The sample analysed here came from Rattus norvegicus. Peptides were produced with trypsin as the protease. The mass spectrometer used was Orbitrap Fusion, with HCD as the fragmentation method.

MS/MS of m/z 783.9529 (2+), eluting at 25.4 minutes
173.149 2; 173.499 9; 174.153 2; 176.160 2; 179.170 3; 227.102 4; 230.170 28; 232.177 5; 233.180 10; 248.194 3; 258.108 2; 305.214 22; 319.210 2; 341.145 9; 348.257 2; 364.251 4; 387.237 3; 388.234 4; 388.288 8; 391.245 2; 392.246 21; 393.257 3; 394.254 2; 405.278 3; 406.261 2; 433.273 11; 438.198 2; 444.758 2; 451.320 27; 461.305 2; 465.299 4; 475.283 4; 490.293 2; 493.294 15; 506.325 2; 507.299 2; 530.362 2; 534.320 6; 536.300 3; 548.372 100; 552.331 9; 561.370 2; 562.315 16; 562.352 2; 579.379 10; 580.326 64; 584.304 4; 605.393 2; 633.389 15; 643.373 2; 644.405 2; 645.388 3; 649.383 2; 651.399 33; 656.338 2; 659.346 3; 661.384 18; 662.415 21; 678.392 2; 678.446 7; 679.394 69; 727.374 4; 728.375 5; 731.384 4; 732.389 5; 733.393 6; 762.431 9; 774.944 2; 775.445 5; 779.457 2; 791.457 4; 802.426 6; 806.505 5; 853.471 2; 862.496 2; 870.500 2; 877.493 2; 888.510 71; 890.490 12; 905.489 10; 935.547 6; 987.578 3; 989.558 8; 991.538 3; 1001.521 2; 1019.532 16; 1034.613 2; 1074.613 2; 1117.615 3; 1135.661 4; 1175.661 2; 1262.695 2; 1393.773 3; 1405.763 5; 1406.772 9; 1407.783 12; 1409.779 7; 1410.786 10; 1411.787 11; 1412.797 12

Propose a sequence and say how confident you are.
{"[+304.2071]-STSVPENPK[+304.2071]": "confident"}

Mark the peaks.
227.102,PE internal
305.214,intact tag
341.145,PEN internal
364.251,a1
392.246,b1
438.198,PENP internal
444.758,y5++
451.320,y1
465.299,a2
475.283,b2-H2O
493.294,b2
530.362,y2-H2O
548.372,y2
552.331,a3
562.315,b3-H2O
580.326,b3
644.405,y3-H2O
645.388,y3-NH3
651.399,a4
661.384,b4-H2O
662.415,y3
679.394,b4
774.944,p-H2O++
775.445,p-NH3++
791.457,y4
870.500,y5-H2O
877.493,a6
888.510,y5
905.489,b6
987.578,y6
991.538,a7
1001.521,b7-H2O
1019.532,b7
1074.613,y7
1175.661,y8

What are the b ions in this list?
b1, b2, b3, b4, b6 and b7.

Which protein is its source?
Glucocorticoid receptor (Nr3c1, P06536), residues 153 to 161; the same sequence is also encoded elsewhere (other genes: 1).

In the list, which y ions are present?
y1, y2, y3, y4, y5, y6, y7 and y8.

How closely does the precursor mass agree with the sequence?
The calculated m/z is 783.9528, so the error is +0.1 ppm.